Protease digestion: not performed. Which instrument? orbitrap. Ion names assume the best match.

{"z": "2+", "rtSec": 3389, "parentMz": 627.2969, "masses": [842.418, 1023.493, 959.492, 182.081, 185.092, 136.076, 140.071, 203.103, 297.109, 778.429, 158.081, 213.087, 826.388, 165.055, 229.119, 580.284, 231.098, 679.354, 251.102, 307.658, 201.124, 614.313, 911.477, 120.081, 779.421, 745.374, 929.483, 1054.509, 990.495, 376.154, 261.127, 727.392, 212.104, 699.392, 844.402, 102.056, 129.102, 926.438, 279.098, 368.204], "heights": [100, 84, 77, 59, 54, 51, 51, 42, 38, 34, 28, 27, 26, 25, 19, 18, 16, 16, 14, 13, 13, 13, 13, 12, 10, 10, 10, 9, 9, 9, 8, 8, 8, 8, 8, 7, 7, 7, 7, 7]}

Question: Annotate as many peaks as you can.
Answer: 102.056 -> a1, 136.076 -> immonium Y, 182.081 -> y1, 201.124 -> int(LD-28), 203.103 -> a2, 212.104 -> int(PN), 213.087 -> b2-18, 229.119 -> int(LD), 231.098 -> b2, 261.127 -> int(M(ox)L), 279.098 -> y2-18, 297.109 -> y2, 368.204 -> int(PNR), 376.154 -> int(M(ox)LD), 580.284 -> b5-18, 614.313 -> int(PNRVM(ox)), 679.354 -> b6-18, 727.392 -> int(PNRVM(ox)L), 826.388 -> b7-18, 844.402 -> b7, 926.438 -> y7, 959.492 -> y8-64, 1023.493 -> y8, 1054.509 -> b9-18

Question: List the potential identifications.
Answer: ETPNRVM(ox)LDY [0.99]

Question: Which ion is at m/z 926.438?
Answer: The peak at m/z 926.438 is assigned to y7, which represents the last 7 residues (NRVMLDY), charge 1+.

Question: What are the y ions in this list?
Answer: y1, y2, y7 and y8.

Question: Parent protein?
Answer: Protein bicaudal D homolog 1 (BICD1, Q96G01), residues 528 to 537; number of other genes with the same peptide: 1.